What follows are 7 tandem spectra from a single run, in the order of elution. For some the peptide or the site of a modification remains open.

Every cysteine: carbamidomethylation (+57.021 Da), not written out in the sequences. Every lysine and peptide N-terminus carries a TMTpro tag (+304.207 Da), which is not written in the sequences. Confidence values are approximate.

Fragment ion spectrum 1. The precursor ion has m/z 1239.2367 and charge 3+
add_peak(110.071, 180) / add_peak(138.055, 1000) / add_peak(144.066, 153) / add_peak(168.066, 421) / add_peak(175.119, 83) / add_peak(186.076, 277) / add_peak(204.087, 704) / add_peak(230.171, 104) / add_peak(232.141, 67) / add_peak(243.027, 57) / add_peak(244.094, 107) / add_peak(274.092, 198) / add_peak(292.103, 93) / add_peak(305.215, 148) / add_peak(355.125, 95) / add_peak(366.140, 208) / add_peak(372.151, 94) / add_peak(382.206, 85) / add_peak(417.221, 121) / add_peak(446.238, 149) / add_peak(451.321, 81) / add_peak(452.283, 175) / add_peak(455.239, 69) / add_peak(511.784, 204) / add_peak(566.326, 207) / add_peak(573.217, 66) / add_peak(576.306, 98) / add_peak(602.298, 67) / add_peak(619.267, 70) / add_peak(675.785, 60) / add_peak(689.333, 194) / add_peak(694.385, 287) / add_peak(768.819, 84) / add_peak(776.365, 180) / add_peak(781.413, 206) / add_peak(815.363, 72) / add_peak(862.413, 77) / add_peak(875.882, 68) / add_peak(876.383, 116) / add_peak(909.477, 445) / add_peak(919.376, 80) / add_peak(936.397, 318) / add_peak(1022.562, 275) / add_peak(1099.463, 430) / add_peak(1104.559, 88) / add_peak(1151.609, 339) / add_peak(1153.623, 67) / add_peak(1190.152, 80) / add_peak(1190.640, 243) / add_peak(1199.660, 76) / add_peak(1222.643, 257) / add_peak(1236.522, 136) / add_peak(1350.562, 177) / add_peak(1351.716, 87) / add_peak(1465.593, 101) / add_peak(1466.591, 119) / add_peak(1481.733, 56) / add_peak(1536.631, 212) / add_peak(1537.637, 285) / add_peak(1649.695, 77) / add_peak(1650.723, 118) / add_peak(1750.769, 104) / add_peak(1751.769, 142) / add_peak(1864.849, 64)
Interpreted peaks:
- y1, 175.119
- y2, 232.141
- y4, 417.221
- y6, 602.298
- y7, 689.333
- y8, 776.365
- y9, 936.397
- y10, 1099.463
- y11, 1236.522
- y12, 1350.562
- y12^2+, 675.785
- y13, 1465.593
- y14, 1536.631
- y14^2+, 768.819
- y15, 1649.695
- y16, 1750.769
- y16^2+, 875.882
- b1, 452.283
- b2, 566.326
- b3, 694.385
- b4, 781.413
- b5, 909.477
- b6, 1022.562
- b7, 1151.609
- b8, 1222.643
- y9-NH3, 919.376
- int(EN), 244.094
- int(NEQ), 372.151
- H immonium, 110.071
- cleaved tag, 305.215
- y16^2+ isotope, 876.383
- y13 isotope, 1466.591
- y14 isotope, 1537.637
- y16 isotope, 1751.769
Top hit: FNQSQLEAEENEQITIADNHYCSSGQGQGR picked at isotope +1, probability 70%; alternatively FNQSQLEAEENEQ[+0.9840]ITIADNHYCSSGQGQGR, probability 15%; alternatively FNQSQLEAEEN[+0.9840]EQITIADNHYCSSGQGQGR, probability 15%
Deamidation and a 13C precursor both add about 1 Da.

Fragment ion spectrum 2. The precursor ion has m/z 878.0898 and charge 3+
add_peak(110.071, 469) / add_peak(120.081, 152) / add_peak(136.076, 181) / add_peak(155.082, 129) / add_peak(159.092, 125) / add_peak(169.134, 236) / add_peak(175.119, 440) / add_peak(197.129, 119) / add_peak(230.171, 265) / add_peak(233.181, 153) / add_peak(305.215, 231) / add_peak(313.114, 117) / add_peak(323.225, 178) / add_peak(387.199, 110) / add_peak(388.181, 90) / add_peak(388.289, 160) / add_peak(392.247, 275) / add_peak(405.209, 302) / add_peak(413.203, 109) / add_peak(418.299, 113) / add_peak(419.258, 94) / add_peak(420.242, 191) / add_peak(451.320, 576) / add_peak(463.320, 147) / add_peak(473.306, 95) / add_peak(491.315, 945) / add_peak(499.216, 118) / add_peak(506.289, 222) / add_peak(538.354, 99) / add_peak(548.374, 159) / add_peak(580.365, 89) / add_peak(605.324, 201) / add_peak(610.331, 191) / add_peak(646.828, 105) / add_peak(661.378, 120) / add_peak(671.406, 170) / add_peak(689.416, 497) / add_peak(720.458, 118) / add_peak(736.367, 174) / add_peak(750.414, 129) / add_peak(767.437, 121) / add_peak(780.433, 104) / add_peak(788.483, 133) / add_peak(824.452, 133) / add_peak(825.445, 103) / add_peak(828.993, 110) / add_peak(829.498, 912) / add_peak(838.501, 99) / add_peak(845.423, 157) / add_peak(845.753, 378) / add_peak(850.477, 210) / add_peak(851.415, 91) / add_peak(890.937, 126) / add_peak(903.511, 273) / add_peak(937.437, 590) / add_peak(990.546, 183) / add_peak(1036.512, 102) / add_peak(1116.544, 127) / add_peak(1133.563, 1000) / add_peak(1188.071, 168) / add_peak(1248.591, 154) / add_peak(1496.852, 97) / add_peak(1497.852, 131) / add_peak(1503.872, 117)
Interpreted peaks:
- y1, 175.119
- y3, 405.209
- y5, 605.324
- y6, 736.367
- y8, 937.437
- y9, 1036.512
- y10, 1133.563
- y11, 1248.591
- b1, 392.247
- b2, 491.315
- b4, 689.416
- b5, 788.483
- b6, 903.511
- b7, 990.546
- y3-H2O, 387.199
- y3-NH3, 388.181
- y10-NH3, 1116.544
- b2-H2O, 473.306
- b4-H2O, 671.406
- a2, 463.320
- parent-H3PO4^3+, 845.423
- int(VP-CO), 169.134
- int(VP), 197.129
- int(PTVD), 413.203
- cleaved tag, 305.215
- parent-H3PO4^3+ isotope, 845.753
Top hit: SVPTVDSVS[+79.9663]QDPVSNMSITER, probability 90%; alternatively SVPTVDS[+79.9663]VSQDPVSNMSITER, probability 5%
The doubt is over which residue is modified.
Modified residues: phosphorylation on S9
Theoretical neutral mass: 2631.2424 Da
Bond coverage: 14 of 20

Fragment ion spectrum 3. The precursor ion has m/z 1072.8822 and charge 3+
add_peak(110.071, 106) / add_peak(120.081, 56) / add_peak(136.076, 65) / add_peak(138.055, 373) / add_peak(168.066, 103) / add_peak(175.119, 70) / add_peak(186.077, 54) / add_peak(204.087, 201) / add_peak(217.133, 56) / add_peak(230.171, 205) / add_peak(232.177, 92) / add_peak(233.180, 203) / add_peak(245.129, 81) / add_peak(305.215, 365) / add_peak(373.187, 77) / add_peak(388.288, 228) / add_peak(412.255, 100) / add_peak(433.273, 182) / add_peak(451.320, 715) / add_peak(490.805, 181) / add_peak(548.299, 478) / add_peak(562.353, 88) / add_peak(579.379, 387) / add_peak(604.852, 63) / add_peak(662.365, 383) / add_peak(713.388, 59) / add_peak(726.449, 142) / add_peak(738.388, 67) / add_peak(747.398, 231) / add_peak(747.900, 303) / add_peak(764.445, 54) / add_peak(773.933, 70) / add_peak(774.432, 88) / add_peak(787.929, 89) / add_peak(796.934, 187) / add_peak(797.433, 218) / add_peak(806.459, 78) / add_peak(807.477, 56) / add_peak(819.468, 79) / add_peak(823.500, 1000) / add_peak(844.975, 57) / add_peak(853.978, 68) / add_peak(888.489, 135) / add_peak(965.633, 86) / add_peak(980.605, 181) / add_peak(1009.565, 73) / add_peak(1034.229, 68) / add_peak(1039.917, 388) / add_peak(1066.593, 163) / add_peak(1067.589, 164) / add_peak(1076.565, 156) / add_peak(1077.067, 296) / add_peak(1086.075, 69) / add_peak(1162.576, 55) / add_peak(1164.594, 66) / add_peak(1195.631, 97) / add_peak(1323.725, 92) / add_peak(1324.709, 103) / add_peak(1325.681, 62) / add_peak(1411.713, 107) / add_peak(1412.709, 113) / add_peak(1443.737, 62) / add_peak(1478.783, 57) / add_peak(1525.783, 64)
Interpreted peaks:
- y1, 451.320
- y2, 579.379
- y3, 726.449
- y4, 823.500
- y4^2+, 412.255
- y6, 1009.565
- y7, 1066.593
- y8, 1195.631
- y10, 1411.713
- b1, 433.273
- b2, 548.299
- b3, 980.605
- b3^2+, 490.805
- b5^2+, 604.852
- b6, 1323.725
- b6^2+, 662.365
- y2-NH3, 562.353
- b8-H3PO4^2+, 747.398
- b9-H3PO4^2+, 796.934
- int(PF-CO), 217.133
- int(PF), 245.129
- int(PFQ), 373.187
- F immonium, 120.081
- cleaved tag, 305.215
- b8-H3PO4^2+ isotope, 747.900
- b9-H3PO4^2+ isotope, 797.433
- y7 isotope, 1067.589
- y10 isotope, 1412.709
Top hit: QDKPMDTS[+79.9663]VLSEEGGEPFQK picked at isotope +2, probability 65%; alternatively QDKPMDT[+79.9663]SVLSEEGGEPFQK picked at isotope +2, probability 30%
The doubt is over which residue is modified.

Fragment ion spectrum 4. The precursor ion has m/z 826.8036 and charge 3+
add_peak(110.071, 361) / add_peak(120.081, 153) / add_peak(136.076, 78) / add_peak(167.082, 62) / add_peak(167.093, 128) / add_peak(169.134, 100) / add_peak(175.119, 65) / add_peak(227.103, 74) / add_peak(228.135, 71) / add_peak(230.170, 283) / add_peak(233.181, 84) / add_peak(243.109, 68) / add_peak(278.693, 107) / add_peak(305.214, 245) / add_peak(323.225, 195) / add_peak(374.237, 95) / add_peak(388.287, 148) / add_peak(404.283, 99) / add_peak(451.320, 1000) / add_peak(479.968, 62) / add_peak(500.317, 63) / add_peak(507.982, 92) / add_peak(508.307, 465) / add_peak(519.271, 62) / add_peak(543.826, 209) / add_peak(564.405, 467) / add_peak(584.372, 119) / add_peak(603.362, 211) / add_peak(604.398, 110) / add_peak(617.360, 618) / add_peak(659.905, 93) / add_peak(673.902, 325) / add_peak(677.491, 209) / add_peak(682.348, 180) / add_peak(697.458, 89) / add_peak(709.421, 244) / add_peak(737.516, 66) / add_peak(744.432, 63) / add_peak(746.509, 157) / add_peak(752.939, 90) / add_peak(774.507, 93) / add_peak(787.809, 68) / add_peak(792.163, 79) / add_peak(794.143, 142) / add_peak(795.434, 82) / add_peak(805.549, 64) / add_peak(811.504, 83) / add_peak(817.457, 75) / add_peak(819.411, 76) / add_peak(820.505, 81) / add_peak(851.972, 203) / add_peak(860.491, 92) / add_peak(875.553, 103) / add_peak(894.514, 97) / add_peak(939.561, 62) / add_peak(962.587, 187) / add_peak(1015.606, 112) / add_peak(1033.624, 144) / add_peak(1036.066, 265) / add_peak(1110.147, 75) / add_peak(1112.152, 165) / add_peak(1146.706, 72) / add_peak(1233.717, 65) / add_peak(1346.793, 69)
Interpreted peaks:
- y1, 451.320
- y2, 564.405
- y3, 677.491
- b1, 737.516
- b3, 1015.606
- b3^2+, 508.307
- b4^2+, 543.826
- b5, 1233.717
- b5^2+, 617.360
- b6, 1346.793
- b6^2+, 673.902
- b7^2+, 709.421
- b8^2+, 752.939
- b9^2+, 817.457
- y4-H3PO4, 746.509
- y5-H3PO4, 875.553
- y6-H3PO4, 962.587
- y7-H3PO4, 1033.624
- y8-H3PO4, 1146.706
- b10-H3PO4^2+, 851.972
- F immonium, 120.081
- Y immonium, 136.076
- cleaved tag, 305.214
Top hit: KYDAFLASES[+79.9663]LIK picked at isotope +1, probability 99%
Modified residues: phosphorylation on S10
Theoretical neutral mass: 2476.3800 Da
Bond coverage: 11 of 12

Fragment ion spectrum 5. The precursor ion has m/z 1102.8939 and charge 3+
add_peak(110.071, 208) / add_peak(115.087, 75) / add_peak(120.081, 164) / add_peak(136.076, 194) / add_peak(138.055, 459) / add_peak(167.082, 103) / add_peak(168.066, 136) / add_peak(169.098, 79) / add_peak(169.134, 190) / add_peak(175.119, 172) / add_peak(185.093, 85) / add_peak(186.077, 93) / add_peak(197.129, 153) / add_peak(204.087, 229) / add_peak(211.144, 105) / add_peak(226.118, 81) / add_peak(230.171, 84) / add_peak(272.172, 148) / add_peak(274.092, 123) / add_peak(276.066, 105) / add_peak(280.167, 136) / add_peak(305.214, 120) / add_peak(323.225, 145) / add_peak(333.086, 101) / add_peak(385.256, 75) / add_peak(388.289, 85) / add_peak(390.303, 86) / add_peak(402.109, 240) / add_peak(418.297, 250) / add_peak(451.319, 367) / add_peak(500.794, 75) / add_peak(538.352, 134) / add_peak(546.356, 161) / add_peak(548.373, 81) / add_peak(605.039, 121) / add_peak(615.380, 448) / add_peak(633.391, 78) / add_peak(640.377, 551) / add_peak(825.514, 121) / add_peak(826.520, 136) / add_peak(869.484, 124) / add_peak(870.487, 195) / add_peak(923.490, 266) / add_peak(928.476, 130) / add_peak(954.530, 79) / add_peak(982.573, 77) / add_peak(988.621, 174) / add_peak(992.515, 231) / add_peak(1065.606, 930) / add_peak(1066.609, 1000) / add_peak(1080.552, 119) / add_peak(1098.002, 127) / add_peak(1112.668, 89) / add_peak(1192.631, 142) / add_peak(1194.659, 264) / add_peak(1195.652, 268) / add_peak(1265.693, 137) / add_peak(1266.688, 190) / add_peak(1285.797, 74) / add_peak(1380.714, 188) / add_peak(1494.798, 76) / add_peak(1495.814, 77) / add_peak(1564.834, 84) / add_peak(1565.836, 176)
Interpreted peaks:
- y1, 175.119
- y2, 272.172
- y3, 385.256
- y6, 640.377
- y8, 869.484
- y10, 1065.606
- y11, 1194.659
- y12, 1265.693
- y13, 1380.714
- y15, 1564.834
- b1, 418.297
- b2, 546.356
- b5, 923.490
- b3-H3PO4, 615.380
- b5-H3PO4, 825.514
- b6-H2O, 992.515
- b8-H3PO4, 1112.668
- b8-H2O, 1192.631
- a1, 390.303
- int(CDG), 333.086
- cleaved tag, 305.214
- y10 isotope, 1066.609
- y11 isotope, 1195.652
- y12 isotope, 1266.688
Top hit: IQS[+79.9663]PLSSICDGSIALDAEPVTQPASLPR, probability 99%
Modified residues: phosphorylation on S3
Theoretical neutral mass: 3305.6539 Da
Bond coverage: 13 of 27

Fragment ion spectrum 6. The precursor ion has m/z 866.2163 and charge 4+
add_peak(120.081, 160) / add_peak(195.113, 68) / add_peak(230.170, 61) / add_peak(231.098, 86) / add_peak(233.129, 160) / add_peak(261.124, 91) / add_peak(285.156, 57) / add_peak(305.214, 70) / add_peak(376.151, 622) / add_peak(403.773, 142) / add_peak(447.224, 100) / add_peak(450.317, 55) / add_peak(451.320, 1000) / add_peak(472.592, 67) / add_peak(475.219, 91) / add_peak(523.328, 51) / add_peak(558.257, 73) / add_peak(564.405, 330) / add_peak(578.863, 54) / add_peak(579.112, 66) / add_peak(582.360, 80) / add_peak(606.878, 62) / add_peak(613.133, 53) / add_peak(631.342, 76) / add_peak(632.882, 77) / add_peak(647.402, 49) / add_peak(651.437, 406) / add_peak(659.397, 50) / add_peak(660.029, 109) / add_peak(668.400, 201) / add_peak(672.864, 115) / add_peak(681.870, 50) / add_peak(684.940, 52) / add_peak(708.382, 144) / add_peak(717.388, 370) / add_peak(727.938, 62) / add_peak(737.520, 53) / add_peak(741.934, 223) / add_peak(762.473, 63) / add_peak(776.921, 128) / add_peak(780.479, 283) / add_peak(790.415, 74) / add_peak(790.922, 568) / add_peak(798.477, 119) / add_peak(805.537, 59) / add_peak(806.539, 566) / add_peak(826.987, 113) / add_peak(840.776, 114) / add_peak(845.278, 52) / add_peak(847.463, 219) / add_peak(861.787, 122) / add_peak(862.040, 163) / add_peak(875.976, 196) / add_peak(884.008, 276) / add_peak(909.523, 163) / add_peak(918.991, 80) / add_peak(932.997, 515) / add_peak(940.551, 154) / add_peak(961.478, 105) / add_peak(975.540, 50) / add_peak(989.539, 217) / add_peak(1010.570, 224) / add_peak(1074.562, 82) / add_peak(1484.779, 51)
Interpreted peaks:
- y1, 451.320
- y2, 564.405
- y3, 651.437
- y4, 780.479
- y5, 909.523
- y6, 1010.570
- y10, 1484.779
- b1, 737.520
- b5^2+, 631.342
- b6^2+, 681.870
- b7^2+, 717.388
- b8^2+, 790.922
- b9^2+, 847.463
- b10^2+, 875.976
- b11^2+, 932.997
- b12^2+, 989.539
- y4-H2O, 762.473
- b2-H3PO4, 806.539
- b2-H3PO4^2+, 403.773
- b5-H3PO4^2+, 582.360
- b6-H3PO4^2+, 632.882
- b6-H2O^2+, 672.864
- b7-H3PO4^2+, 668.400
- b7-H2O^2+, 708.382
- b8-H3PO4^2+, 741.934
- b9-H3PO4^2+, 798.477
- b10-H3PO4^2+, 826.987
- b11-H3PO4^2+, 884.008
- b12-H3PO4^2+, 940.551
- int(PP), 195.113
- int(TE), 231.098
- int(PY-CO), 233.129
- int(PY), 261.124
- int(LGN), 285.156
- int(PYD), 376.151
- int(PYDV), 475.219
- F immonium, 120.081
- cleaved tag, 305.214
Top hit: KS[+79.9663]PPYTAFLGNLPYDVTEESIK, probability 99%
Modified residues: phosphorylation on S2
Theoretical neutral mass: 3460.8353 Da
Bond coverage: 15 of 21

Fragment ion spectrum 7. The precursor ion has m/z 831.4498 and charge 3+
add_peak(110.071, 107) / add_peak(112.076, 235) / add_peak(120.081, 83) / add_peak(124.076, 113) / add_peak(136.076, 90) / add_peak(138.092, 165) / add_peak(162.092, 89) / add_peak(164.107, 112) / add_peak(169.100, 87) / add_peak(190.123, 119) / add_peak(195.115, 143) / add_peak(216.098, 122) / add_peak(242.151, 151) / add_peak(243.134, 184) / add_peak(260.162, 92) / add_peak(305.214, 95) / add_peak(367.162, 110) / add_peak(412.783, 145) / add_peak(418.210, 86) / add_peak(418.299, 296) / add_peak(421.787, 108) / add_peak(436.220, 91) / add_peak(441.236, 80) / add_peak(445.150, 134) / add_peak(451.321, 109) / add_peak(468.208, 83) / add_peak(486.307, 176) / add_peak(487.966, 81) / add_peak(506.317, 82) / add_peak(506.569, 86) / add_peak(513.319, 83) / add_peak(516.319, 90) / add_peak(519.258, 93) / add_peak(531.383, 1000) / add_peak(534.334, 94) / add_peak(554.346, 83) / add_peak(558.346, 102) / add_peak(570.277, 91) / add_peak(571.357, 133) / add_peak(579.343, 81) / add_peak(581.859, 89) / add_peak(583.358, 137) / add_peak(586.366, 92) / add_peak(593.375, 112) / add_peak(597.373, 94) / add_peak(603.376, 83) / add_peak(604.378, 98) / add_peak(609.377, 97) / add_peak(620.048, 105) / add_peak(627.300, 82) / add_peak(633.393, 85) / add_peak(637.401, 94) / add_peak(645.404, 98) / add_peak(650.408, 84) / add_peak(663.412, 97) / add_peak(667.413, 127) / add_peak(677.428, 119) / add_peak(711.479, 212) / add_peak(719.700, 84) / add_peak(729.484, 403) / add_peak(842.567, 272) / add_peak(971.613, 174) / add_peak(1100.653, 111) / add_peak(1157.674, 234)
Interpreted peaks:
- y2, 260.162
- b1, 418.299
- b2, 531.383
- b4, 729.484
- b5, 842.567
- b6, 971.613
- b7, 1100.653
- b8, 1157.674
- y2-H2O, 242.151
- y2-NH3, 243.134
- b4-H2O, 711.479
- int(PTLE), 441.236
- int(PTLEE), 570.277
- int(PTLEEG), 627.300
- cleaved tag, 305.214
Top hit: IIPTLEEGLQLPS[+79.9663]PTATSQL, probability 70%; alternatively IIPTLEEGLQLPSPT[+79.9663]ATSQL, probability 5%; alternatively IIPTLEEGLQLPSPTATS[+79.9663]QL, probability 5%
The doubt is over which residue is modified.

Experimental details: This sample is of Homo sapiens origin. Sample conditions: strain: HEC-50B; material: cells; time: 12 days culture; extract: phosphopeptides (Fe-NTA enrichment); mixed conditions: wild type and MAPK14 knockout, 2D monolayer and 3D spheroid; fraction: 3. Cleaved with trypsin. Instrument: Orbitrap Exploris 480 (fragmentation by HCD).